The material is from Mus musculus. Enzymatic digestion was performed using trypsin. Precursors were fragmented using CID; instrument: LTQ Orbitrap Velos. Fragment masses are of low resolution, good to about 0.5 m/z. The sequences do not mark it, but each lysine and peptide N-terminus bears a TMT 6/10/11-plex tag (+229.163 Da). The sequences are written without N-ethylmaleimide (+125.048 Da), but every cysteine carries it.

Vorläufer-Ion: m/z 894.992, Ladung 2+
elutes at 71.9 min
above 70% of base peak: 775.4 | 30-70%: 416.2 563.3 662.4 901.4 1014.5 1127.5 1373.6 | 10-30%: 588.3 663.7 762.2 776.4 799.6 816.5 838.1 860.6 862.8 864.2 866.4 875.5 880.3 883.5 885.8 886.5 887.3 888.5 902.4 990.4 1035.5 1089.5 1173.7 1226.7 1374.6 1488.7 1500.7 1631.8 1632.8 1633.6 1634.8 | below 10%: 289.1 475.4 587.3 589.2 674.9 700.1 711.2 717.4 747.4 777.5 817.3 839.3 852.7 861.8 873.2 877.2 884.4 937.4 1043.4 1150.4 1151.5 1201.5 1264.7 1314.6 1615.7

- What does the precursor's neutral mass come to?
  (m/z − 1.00728) × 2 = 1787.969 Da.

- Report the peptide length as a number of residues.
  14 residues long.

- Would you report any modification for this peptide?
  Nope.

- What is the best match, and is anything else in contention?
  ADFVIIPSEGIENR
Match confidence: 0.99
Also possible: none close

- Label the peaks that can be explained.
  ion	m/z
y2	289.1
b2	416.2
b3	563.3
y5	588.3
y5 isotope	589.2
b4	662.4
y6	717.4
a5	747.4
b5	775.4
b5 isotope	776.4
a6	860.6
precursor-18(2+)	885.8
b6	888.5
y8	901.4
y8 isotope	902.4
y9	1014.5
y10	1127.5
a9	1173.7
b9	1201.5
y11	1226.7
y12	1373.6
y12 isotope	1374.6
y13	1488.7
b12	1500.7

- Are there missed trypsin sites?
  Zero missed sites.

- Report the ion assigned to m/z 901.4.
  The annotation at m/z 901.4 is y8, which stands for the last 8 residues (PSEGIENR), charge 1+.

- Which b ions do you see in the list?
  b2, b3, b4, b5, b6, b9 and b12.

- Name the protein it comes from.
  Dixin (Dixdc1, Q80Y83), residues 268 to 281.